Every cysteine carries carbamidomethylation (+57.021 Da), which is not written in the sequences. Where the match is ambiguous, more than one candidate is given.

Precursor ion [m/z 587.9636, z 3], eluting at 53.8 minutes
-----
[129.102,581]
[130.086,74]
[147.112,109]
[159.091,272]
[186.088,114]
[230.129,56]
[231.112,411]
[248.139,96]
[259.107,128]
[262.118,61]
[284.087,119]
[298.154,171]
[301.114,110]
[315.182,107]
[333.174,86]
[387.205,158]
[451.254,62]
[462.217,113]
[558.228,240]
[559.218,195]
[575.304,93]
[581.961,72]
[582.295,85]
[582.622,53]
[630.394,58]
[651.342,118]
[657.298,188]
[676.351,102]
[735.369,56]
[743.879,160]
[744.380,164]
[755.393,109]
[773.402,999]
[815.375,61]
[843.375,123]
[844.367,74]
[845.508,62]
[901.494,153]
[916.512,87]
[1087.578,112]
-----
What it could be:
- QFGQDVWKPTIEGEK (almost certain)
Chemical formula: C80H120N20O25
Error: -2.5 ppm
Explained intensity: 81%
Cleavages seen: 10 of 14
What each peak is: 147.112 [y(1)], 333.174 [y(3)], 462.217 [y(4)], 575.304 [y(5)], 676.351 [y(6)], 773.402 [y(7)], 387.205 [y(7)(2+)], 901.494 [y(8)], 451.254 [y(8)(2+)], 1087.578 [y(9)], 651.342 [y(11)(2+)], 743.879 [b(13)(2+)], 129.102 [y(1)-H2O], 130.086 [y(1)-NH3], 755.393 [y(7)-H2O], 259.107 [b(2)-NH3], 558.228 [b(5)-H2O], 559.218 [b(5)-NH3], 657.298 [b(6)-H2O], 843.375 [b(7)-H2O], 844.367 [b(7)-NH3], 248.139 [a(2)], 581.961 [p-H2O(3+)], 582.295 [p-NH3(3+)], 186.088 [int GQ], 301.114 [int GQD], 315.182 [int WK], 159.091 [immonium W], 744.380 [b(13)(2+) isotope]

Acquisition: The sample comes from Nasonia vitripennis. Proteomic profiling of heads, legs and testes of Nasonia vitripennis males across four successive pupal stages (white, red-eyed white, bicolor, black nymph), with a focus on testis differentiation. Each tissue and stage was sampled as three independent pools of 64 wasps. Protease used: trypsin. Mass spectrometer used: Q Exactive HF.